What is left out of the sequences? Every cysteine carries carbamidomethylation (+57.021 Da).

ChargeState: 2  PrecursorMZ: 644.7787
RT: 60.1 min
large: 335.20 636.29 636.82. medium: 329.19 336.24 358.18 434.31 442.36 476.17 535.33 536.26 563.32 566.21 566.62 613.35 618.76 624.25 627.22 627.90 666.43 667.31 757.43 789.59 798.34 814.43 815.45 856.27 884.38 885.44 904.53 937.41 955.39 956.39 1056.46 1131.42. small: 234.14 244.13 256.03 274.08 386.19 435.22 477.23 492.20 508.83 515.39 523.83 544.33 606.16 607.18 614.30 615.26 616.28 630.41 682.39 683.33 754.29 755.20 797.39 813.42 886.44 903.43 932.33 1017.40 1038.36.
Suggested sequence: GTDMAM(ox)MTVTSK
Conf.: 55%
Lower-ranked matches: GTDMAMM(ox)TVTSK (45%)
The fragments leave the site open.
Source protein: sulfate adenylyltransferase (AB1Y20_018687, A0AB34JS56); Taxon: Prymnesium parvum; Precursor neutral mass: 1287.543 Da
Assignments, taking the likeliest candidate: y3 = 335.20; y4 = 434.31; y5 = 535.33; y8 = 884.38; y6 = 666.43; b5 = 476.17; b3-H2O = 256.03; y7 = 813.42; b7 = 754.29; b3 = 274.08; y4 13C = 435.22; y2 = 234.14

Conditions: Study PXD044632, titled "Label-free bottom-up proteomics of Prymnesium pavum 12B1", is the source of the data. Sampled organism(s): Prymnesium parvum. Experimental condition: strain: 12B1; material: lyophilized cell pellet; extract: tryptic peptides (urea/SDS lysate). enzyme=trypsin. Instrument and fragmentation method: Orbitrap Fusion, CID. Fragment m/z values are accurate only to about 0.5.